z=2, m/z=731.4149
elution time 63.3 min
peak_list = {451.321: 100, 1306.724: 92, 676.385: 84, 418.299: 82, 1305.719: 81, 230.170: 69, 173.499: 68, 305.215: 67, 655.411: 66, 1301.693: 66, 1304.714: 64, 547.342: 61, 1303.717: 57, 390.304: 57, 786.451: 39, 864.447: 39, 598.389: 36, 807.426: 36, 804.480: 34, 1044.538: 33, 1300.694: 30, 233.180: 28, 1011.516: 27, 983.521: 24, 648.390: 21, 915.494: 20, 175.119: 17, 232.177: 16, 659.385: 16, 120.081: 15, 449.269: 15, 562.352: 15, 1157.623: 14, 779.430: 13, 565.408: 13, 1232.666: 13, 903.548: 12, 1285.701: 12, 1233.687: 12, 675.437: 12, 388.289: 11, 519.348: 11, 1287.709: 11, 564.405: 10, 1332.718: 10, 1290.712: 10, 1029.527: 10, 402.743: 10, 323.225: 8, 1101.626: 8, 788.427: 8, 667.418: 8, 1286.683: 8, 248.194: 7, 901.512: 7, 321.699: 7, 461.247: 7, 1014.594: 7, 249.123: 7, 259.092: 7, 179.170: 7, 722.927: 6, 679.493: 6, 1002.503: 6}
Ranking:
1. (tmtpro)-LEEMGFK(tmtpro) | 90%
2. (tmtpro)-IEEMGFK(tmtpro) | 10%
Mass alone cannot separate the I and L versions.
Modifications: a TMTpro tag on the N-terminus and a TMTpro tag on K7 | Chemical formula: C54[13C]14H110N10[15N]4O18S | Mass error: -2.9 ppm | Observed mass: 1460.815 Da | Residues whose order the peaks leave open: none
Fragment assignments, assuming the first:
mz,ion
451.321,y1
598.389,y2
655.411,y3
786.451,y4
915.494,y5
1044.538,y6
418.299,b1
547.342,b2
676.385,b3
807.426,b4
864.447,b5
1011.516,b6
390.304,a1
519.348,a2
648.390,a3
779.430,a4
983.521,a6
259.092,int(EE)
120.081,imm(F)
305.215,intact tag

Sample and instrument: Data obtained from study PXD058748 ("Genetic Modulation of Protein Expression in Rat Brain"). In terms of species, the sample is from Rattus norvegicus. Sample details: material: whole brain. The peptides come from proteins digested with trypsin. Tandem mass spectra were obtained on Orbitrap Fusion by means of HCD fragmentation.